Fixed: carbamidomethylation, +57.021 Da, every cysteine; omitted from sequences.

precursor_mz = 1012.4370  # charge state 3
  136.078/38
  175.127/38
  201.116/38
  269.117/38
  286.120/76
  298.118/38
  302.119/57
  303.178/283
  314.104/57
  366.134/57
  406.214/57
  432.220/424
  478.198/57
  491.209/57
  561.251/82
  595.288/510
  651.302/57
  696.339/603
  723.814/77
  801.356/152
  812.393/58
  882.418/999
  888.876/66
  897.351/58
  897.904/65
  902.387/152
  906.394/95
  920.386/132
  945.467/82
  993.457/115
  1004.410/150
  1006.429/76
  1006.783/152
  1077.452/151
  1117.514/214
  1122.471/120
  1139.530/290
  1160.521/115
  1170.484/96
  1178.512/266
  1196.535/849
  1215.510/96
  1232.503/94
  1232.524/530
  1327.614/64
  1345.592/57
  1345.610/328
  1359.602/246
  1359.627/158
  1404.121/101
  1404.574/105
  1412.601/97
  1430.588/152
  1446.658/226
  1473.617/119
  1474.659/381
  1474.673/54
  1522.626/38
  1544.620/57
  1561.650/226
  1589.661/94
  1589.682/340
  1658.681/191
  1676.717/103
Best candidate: LDWDDRTTNDLEDSYGQEWTYEQR 99%
PTMs: none
Intensity explained: 78%
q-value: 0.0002
Taxon: Mus musculus
Observed mass: 3034.289 Da
Ions assigned: Y immonium 136.08, y2 303.18, internal DSY 366.13, y3 432.22, internal YGQE 478.20, y8-H2O²⁺ 561.25, y4 595.29, y5 696.34, y11²⁺ 723.81, b6 801.36, y6 882.42, b7 902.39, b15²⁺ 920.39, y7-H2O 993.46, b17-NH3²⁺ 1004.41, precursor-H2O³⁺ 1006.43, b18²⁺ 1077.45, y8-NH3 1122.47, y8 1139.53, b19²⁺ 1170.48, y9-H2O 1178.51, y9 1196.54, b10-NH3 1215.51, b10 1232.52, b11-H2O 1327.61, b11 1345.61, y10 1359.60, y22²⁺ 1404.12, a12 1446.66, b12 1474.66, y12-NH3 1544.62, y12 1561.65, b13 1589.68, b14-H2O 1658.68, b14 1676.72

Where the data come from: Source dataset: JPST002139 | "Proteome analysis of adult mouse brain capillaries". The biological source of the sample is Mus musculus. For digestion, trypsin was used. Acquisition instrument: TripleTOF 5600.